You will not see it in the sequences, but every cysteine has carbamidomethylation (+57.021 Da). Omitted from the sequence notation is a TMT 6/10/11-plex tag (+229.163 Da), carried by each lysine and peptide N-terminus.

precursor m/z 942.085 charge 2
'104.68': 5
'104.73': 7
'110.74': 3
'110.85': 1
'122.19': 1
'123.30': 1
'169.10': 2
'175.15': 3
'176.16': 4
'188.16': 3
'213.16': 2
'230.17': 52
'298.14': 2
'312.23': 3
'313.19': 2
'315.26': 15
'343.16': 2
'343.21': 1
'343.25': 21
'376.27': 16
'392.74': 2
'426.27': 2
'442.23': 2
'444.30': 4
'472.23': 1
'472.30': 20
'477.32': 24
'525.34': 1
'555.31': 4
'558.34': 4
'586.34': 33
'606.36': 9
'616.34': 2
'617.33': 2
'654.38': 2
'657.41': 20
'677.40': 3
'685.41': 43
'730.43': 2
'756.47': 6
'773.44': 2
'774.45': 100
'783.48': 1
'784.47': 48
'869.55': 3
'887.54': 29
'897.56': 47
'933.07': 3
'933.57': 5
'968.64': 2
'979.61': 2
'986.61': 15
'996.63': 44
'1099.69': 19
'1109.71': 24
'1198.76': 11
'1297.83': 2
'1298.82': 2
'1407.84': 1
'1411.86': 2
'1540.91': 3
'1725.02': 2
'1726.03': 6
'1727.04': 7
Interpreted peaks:
376.27,y1
477.32,y2
606.36,y3
677.40,y4
774.45,y5
887.54,y6
986.61,y7
1099.69,y8
1198.76,y9
1297.83,y10
1411.86,y11
1540.91,y12
343.25,b1
472.30,b2
586.34,b3
685.41,b4
784.47,b5
897.56,b6
996.63,b7
1109.71,b8
979.61,b7-NH3
315.26,a1
444.30,a2
558.34,a3
657.41,a4
968.64,a7
933.57,precursor-NH3++
169.10,int(PA)
213.16,int(VL)
298.14,int(PAE)
312.23,int(VVL)
313.19,int(NVV)
343.16,int(ENV)
426.27,int(NVVL)
442.23,int(ENVV)
230.17,cleaved tag
Likeliest peptide: IENVVLVIPAETK
Reliability: confident, 99%
Also possible: none close
Theoretical neutral mass: 1882.1545 Da; Share of listed intensity explained: 89%; Species: Gallus gallus; Measured neutral mass: 1882.155 Da

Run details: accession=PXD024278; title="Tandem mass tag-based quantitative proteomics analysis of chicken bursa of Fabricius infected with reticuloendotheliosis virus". The sample derives from Gallus gallus. Bursa ground in liquid nitrogen, TCA/acetone precipitation, SDS lysis, trypsin digestion, TMT labelling and pooling, high-pH reversed-phase fractionation into 6 fractions; nanoLC (EASY-nLC 1000) Q Exactive Plus DDA. Experimental condition: strain: specific-pathogen-free chicken; material: bursa of Fabricius; fraction: 5. Proteins were cut into peptides with trypsin. Fragmentation was carried out by HCD, with Q Exactive Plus as the instrument.